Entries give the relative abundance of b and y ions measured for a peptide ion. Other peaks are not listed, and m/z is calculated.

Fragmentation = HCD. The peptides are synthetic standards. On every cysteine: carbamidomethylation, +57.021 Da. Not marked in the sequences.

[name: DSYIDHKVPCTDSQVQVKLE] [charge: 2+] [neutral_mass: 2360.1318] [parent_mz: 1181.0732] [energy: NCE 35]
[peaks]
peak 859.394 100 = b7
peak 958.463 93 = b8
peak 389.239 57 = y3
peak 823.859 37 = b14 2+
peak 731.299 34 = b6
peak 937.423 31 = b16 2+
peak 1403.683 21 = y12
peak 488.308 20 = y4
peak 873.394 19 = b15 2+
peak 366.130 13 = b3
peak 616.366 10 = y5
peak 716.314 9 = b12 2+
peak 261.145 9 = y2
peak 479.214 9 = b4
peak 594.241 8 = b5
peak 884.457 7 = y15 2+

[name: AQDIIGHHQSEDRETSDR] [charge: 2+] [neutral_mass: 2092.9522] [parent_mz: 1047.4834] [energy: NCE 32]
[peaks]
peak 175.119 100 = y1
peak 890.422 84 = y15 2+
peak 1331.597 25 = b12
peak 1919.848 25 = b17
peak 763.369 20 = y6
peak 315.130 13 = b3
peak 748.827 11 = y12 2+
peak 872.437 10 = b8
peak 1216.571 10 = b11
peak 478.226 9 = y4
peak 960.428 8 = b17 2+
peak 1616.741 8 = b14

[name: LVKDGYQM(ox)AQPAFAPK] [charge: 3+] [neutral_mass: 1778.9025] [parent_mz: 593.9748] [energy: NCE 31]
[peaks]
peak 630.361 100 = y6
peak 244.166 38 = y2
peak 784.382 19 = y14 2+
peak 829.457 17 = y8
peak 213.160 16 = b2
peak 315.203 16 = y3
peak 315.684 12 = y6 2+
peak 476.234 10 = b8 2+
peak 804.425 10 = b7
peak 462.271 9 = y4
peak 758.420 8 = y7
peak 402.716 7 = b7 2+
peak 976.492 6 = y9
peak 533.308 6 = y5
peak 676.366 5 = b6
peak 833.917 5 = y15 2+
peak 147.113 4 = y1
peak 1022.498 4 = b9
peak 511.752 4 = b9 2+
peak 951.460 2 = b8
peak 456.282 2 = b4
peak 488.750 1 = y9 2+

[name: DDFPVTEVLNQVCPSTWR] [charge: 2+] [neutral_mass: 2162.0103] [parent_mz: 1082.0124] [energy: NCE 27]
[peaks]
peak 646.331 100 = y5
peak 806.361 96 = y6
peak 1147.531 68 = y9
peak 1260.615 60 = y10
peak 893.451 54 = y15 2+
peak 905.430 44 = y7
peak 1359.684 34 = y11
peak 1033.488 31 = y8
peak 903.409 29 = b8
peak 1589.774 20 = y13
peak 1488.726 17 = y12
peak 804.341 16 = b7
peak 475.182 16 = b4
peak 1016.494 14 = b9
peak 1258.595 14 = b11
peak 1357.663 13 = b12
peak 361.198 11 = y2
peak 966.985 11 = y16 2+
peak 574.251 10 = b5
peak 378.130 10 = b3
peak 175.119 10 = y1
peak 1130.536 10 = b10
peak 462.246 8 = y3
peak 675.298 6 = b6
peak 549.278 4 = y4
peak 1517.694 4 = b13
peak 1785.895 4 = y15
peak 231.061 2 = b2
peak 1688.842 2 = y14
peak 795.391 2 = y13 2+

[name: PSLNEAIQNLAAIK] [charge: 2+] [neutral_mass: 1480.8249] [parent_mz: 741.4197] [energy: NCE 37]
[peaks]
peak 185.092 100 = b2
peak 147.113 49 = y1
peak 402.271 47 = y4
peak 757.457 44 = y7
peak 941.578 41 = y9
peak 331.234 37 = y3
peak 629.398 31 = y6
peak 260.197 30 = y2
peak 870.541 28 = y8
peak 541.262 27 = b5
peak 412.219 27 = b4
peak 612.299 26 = b6
peak 298.176 22 = b3
peak 967.484 20 = b9
peak 1070.620 19 = y10
peak 1184.663 19 = y11
peak 515.355 18 = y5
peak 725.383 16 = b7
peak 853.441 13 = b8
peak 1384.779 12 = y13
peak 1297.747 9 = y12

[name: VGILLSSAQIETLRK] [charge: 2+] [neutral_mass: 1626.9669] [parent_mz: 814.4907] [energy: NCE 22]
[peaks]
peak 1132.632 100 = y10
peak 1245.716 57 = y11
peak 741.438 46 = b14 2+
peak 383.265 39 = b4
peak 496.349 38 = b5
peak 1045.600 37 = y9
peak 679.904 33 = y12 2+
peak 270.181 32 = b3
peak 646.388 29 = y5
peak 958.568 16 = y8
peak 887.531 13 = y7
peak 736.446 12 = y13 2+
peak 623.362 10 = y11 2+
peak 147.113 8 = y1

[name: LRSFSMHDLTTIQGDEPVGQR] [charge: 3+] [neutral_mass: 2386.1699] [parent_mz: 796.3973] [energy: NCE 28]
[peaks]
peak 487.729 100 = b8 2+
peak 857.411 91 = y8
peak 985.470 86 = y9
peak 544.271 46 = b9 2+
peak 594.795 43 = b10 2+
peak 765.890 41 = b13 2+
peak 556.320 36 = y5
peak 645.319 34 = b11 2+
peak 685.363 29 = y6
peak 1199.601 29 = y11
peak 1098.554 26 = y10
peak 916.436 21 = b16 2+
peak 859.424 16 = b7
peak 701.861 16 = b12 2+
peak 722.365 16 = b6
peak 800.390 14 = y7
peak 851.914 14 = b15 2+
peak 1300.649 12 = y12
peak 974.451 12 = b8
peak 175.119 11 = y1
peak 794.401 10 = b14 2+
peak 360.199 9 = y3
peak 1087.535 7 = b9
peak 430.216 7 = b7 2+
peak 833.413 4 = y15 2+
peak 493.239 4 = y9 2+
peak 549.781 4 = y10 2+
peak 1402.715 4 = b12
peak 459.267 2 = y4

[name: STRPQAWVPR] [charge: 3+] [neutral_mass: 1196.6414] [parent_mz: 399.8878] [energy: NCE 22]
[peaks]
peak 272.172 100 = y2
peak 371.240 84 = y3
peak 557.319 73 = y4
peak 505.288 68 = y8 2+
peak 641.337 46 = b6
peak 555.812 44 = y9 2+
peak 570.299 31 = b5
peak 285.653 29 = b5 2+
peak 321.172 28 = b6 2+
peak 628.357 28 = y5
peak 414.212 26 = b7 2+
peak 279.163 17 = y4 2+
peak 427.238 13 = y7 2+
peak 827.416 13 = b7
peak 345.188 13 = b3
peak 189.087 12 = b2
peak 175.119 10 = y1
peak 463.746 6 = b8 2+
peak 136.589 5 = y2 2+
peak 186.124 5 = y3 2+
peak 314.682 4 = y5 2+
peak 442.241 2 = b4
peak 756.415 1 = y6
peak 926.484 1 = b8
peak 853.468 1 = y7
peak 173.098 1 = b3 2+

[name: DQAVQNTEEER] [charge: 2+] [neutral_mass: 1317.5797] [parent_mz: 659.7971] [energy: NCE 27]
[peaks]
peak 315.130 100 = b3
peak 905.396 96 = y7
peak 244.093 77 = b2
peak 1075.501 46 = y9
peak 1004.464 41 = y8
peak 777.337 37 = y6
peak 414.198 25 = b4
peak 663.294 13 = y5
peak 562.247 8 = y4
peak 433.204 7 = y3
peak 304.162 6 = y2
peak 453.202 5 = y7 2+
peak 538.254 4 = y9 2+
peak 175.119 4 = y1
peak 542.257 3 = b5
peak 502.736 3 = y8 2+
peak 656.300 2 = b6
peak 757.348 2 = b7
peak 602.284 1 = y10 2+
peak 1015.433 1 = b9
peak 886.390 1 = b8
peak 1144.475 1 = b10

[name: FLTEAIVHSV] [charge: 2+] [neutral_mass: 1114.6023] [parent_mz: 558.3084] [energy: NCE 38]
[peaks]
peak 342.177 100 = y3
peak 261.160 31 = b2
peak 441.246 26 = y4
peak 625.367 17 = y6
peak 855.457 14 = y8
peak 554.330 8 = y5
peak 205.118 8 = y2
peak 754.409 7 = y7
peak 362.207 5 = b3
peak 118.086 2 = y1
peak 968.541 1 = y9
peak 562.287 1 = b5
peak 277.668 1 = y5 2+
peak 491.250 1 = b4

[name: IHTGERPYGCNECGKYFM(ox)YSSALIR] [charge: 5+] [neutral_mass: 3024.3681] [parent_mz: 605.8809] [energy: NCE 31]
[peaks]
peak 559.356 100 = y5
peak 251.150 59 = b2
peak 646.388 34 = y6
peak 472.324 29 = y4
peak 401.287 24 = y3
peak 175.119 20 = y1
peak 809.452 19 = y7
peak 643.291 13 = b11 2+
peak 288.203 11 = y2
peak 691.306 11 = y17 3+
peak 586.269 10 = b10 2+
peak 707.812 9 = b12 2+
peak 690.637 9 = b17 3+
peak 641.614 9 = b16 3+
peak 352.198 8 = b3
peak 806.387 8 = y13 2+
peak 506.254 7 = b9 2+
peak 726.371 6 = y12 2+
peak 694.363 5 = b6
peak 816.338 5 = b14 2+
peak 791.416 4 = b7
peak 477.743 4 = b8 2+
peak 880.386 4 = b15 2+
peak 739.649 3 = b18 3+
peak 1036.455 2 = y17 2+
peak 787.827 2 = b13 2+
peak 201.147 2 = y3 2+
peak 697.860 2 = y11 2+
peak 323.698 2 = y6 2+

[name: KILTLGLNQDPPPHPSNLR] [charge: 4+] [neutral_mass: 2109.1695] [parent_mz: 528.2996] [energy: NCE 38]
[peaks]
peak 459.251 100 = y8 2+
peak 586.331 86 = y5
peak 507.778 84 = y9 2+
peak 820.442 52 = y7
peak 362.198 25 = y6 2+
peak 626.424 21 = b6
peak 410.725 21 = y7 2+
peak 175.119 19 = y1
peak 723.390 16 = y6
peak 293.669 13 = y5 2+
peak 1014.548 11 = y9
peak 739.508 8 = b7
peak 355.270 8 = b3
peak 456.318 8 = b4
peak 489.278 7 = y4
peak 569.402 4 = b5
peak 402.246 2 = y3
peak 338.854 2 = y9 3+
peak 242.186 2 = b2
peak 288.203 2 = y2